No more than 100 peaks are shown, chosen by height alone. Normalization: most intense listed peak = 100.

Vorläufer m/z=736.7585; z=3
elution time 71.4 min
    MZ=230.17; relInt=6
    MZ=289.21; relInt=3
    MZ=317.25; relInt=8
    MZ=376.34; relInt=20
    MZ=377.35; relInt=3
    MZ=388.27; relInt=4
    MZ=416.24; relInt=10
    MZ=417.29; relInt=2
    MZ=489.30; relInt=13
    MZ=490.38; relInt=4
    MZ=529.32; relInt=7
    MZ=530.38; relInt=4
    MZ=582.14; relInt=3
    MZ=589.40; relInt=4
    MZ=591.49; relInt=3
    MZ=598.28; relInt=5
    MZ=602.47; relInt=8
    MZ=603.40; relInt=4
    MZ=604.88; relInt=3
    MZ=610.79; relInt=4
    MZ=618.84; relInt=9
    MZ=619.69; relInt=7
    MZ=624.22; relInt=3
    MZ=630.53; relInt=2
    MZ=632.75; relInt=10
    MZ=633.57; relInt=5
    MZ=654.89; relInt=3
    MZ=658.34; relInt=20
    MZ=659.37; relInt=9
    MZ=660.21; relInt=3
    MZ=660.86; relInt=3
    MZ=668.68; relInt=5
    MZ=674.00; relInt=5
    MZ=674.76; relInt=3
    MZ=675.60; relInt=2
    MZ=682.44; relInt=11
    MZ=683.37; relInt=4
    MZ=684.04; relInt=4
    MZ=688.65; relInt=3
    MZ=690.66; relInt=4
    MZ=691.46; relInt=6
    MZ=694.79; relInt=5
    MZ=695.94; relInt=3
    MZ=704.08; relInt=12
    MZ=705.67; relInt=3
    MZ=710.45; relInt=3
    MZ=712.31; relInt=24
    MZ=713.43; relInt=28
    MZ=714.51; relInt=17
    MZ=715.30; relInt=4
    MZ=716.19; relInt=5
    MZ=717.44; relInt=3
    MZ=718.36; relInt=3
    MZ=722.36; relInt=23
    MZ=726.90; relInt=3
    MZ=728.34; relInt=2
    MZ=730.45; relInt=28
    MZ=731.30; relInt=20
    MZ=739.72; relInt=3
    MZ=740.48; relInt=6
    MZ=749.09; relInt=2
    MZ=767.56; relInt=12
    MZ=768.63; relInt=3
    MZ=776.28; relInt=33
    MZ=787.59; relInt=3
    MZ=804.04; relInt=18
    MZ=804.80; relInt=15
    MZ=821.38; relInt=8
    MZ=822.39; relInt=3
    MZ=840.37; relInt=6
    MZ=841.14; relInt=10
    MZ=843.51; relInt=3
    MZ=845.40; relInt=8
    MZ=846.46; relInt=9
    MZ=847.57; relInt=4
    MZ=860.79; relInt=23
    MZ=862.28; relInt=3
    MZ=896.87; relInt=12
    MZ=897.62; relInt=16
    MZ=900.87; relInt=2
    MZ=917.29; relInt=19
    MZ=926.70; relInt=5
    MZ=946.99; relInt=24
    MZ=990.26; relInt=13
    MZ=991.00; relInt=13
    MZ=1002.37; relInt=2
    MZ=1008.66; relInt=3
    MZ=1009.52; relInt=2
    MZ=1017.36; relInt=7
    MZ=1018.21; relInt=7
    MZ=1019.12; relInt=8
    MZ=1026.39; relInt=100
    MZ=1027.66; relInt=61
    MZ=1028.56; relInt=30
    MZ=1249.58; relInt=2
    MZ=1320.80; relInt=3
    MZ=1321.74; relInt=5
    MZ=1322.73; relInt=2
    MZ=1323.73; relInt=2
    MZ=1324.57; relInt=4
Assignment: (tmt)-SVIEQGGIQTVDQLIK(tmt) plus a sodium ion in place of a proton (+21.982 Da), site not determined
Conf.: probable, 90%
From protein: Programmed cell death 6-interacting protein (PDCD6IP, Q8WUM4)
Residues: 423-438
Protein's organism: Homo sapiens
Observed mass: 2207.254 Da
Peak annotations:
289.21 a1
317.25 b1
376.34 y1
377.35 y1 13C
388.27 a2
416.24 b2
417.29 b2 13C
489.30 y2
490.38 y2 13C
529.32 b3
598.28 y8++
602.47 y3
603.40 y3 13C
654.89 y9++
658.34 b4
659.37 b4 13C
712.31 y11++ or y4-H2O
713.43 y4-NH3
714.51 y4-NH3 13C
730.45 y4
776.28 y12++
804.04 b13++
840.37 y13++
843.51 b6
860.79 b14++
896.87 y14++
917.29 b15++
946.99 y15++

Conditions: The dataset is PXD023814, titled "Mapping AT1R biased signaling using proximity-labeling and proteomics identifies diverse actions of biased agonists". The sample is from Homo sapiens. Digested with trypsin. Spectra were acquired by CID fragmentation. Low-resolution MS/MS; allow 0.5 m/z on fragment masses.